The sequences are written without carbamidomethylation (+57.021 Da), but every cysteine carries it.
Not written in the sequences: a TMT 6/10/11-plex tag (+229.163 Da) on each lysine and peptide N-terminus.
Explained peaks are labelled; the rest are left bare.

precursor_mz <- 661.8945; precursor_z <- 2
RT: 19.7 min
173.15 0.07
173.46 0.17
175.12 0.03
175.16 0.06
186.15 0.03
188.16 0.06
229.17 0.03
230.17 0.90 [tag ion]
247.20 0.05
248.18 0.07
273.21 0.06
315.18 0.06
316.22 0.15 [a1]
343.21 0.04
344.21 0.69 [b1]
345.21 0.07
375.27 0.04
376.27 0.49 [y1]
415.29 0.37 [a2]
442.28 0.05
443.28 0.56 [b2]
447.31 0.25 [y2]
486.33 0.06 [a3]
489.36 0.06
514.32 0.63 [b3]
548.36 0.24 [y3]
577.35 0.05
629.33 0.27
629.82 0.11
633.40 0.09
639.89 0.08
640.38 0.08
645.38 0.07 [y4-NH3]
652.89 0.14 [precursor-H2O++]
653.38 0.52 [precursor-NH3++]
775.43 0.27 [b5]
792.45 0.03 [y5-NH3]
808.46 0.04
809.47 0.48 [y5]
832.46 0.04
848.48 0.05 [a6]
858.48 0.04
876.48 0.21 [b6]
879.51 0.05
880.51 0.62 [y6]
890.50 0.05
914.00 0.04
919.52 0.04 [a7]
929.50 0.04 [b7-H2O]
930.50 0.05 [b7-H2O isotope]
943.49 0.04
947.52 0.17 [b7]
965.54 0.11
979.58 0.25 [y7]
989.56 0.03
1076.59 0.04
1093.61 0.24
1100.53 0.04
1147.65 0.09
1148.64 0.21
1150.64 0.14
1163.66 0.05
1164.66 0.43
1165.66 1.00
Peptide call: NVAFNTAK (prob. 99%)
Mods: only the fixed ones
Theoretical neutral mass: 1321.7760 Da
Precursor error: -1.2 ppm
Intensity explained: 63%
Bond coverage: 6 of 7
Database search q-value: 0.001
Observed mass: 1321.774 Da
Order not shown by the fragments: F4-N5

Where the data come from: The sample was obtained from Arabidopsis thaliana. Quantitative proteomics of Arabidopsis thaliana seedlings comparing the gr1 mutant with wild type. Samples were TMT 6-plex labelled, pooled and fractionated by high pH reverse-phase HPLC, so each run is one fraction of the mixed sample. Sample details: material: seedling. Protease: trypsin. Instrument and fragmentation method: Q Exactive, HCD.